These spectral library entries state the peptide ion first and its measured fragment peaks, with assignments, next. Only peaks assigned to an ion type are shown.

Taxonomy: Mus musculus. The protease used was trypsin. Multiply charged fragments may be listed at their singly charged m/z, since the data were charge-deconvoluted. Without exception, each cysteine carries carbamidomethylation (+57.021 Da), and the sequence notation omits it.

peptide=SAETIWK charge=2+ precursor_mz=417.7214
[
102.055 | 10 immonium E
129.102 | 25 y1-H2O
130.086 | 14 y1-NH3
131.082 | 100 a2
147.113 | 23 y1
159.076 | 40 b2
159.092 | 23 immonium W
173.092 | 5 AE-CO internal
201.087 | 4 AE internal
213.087 | 7 ET-H2O internal
231.097 | 5 ET internal
300.172 | 4 IW internal
302.136 | 4 AET internal
315.180 | 3 y2-H2O
316.164 | 7 y2-NH3
326.171 | 11 ETI-H2O internal
333.192 | 57 y2
344.182 | 6 ETI internal
446.276 | 10 y3
530.258 | 3 ETIW internal
547.326 | 23 y4
658.358 | 19 y5-H2O
676.367 | 42 y5
747.405 | 11 y6
]
Match confidence: 99%

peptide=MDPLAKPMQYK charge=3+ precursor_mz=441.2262
[
104.053 | 36 immonium M
129.102 | 100 y1-H2O
130.086 | 50 y1-NH3
136.076 | 87 immonium Y
147.077 | 8 y2-NH3(2+)
147.113 | 73 y1
219.080 | 19 a2
247.074 | 17 b2
282.181 | 16 PLA internal
310.175 | 12 y2
357.159 | 14 PMQ internal
666.328 | 81 y5
794.425 | 13 y6
865.462 | 31 y7
978.539 | 29 y8
1075.599 | 58 y9
]
Match confidence: 99%

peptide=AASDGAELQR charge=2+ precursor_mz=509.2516
[
101.071 | 6 immonium Q
102.055 | 6 immonium E
112.087 | 6 immonium R-NH3
115.087 | 54 a2
131.082 | 6 AS-CO internal
143.082 | 49 b2
159.076 | 6 AS internal
175.072 | 8 SD-CO internal
175.119 | 30 y1
203.066 | 13 SD internal
230.115 | 8 b3
303.179 | 9 y2
416.262 | 27 y3
545.305 | 41 y4
616.340 | 20 y5
673.364 | 95 y6
788.390 | 48 y7
857.418 | 9 y8-H2O
875.422 | 100 y8
946.453 | 8 y9
]
Match confidence: 99%

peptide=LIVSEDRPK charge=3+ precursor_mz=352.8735
[
102.055 | 8 immonium E
112.087 | 6 immonium R-NH3
129.102 | 42 y1-H2O
130.087 | 11 y1-NH3
147.113 | 15 y1
199.180 | 33 a2
227.176 | 6 b2
244.165 | 8 y2
400.270 | 7 y3
415.724 | 9 y7(2+)
515.297 | 13 y4
644.336 | 21 y5
731.369 | 100 y6
830.437 | 7 y7
]
Match confidence: 99%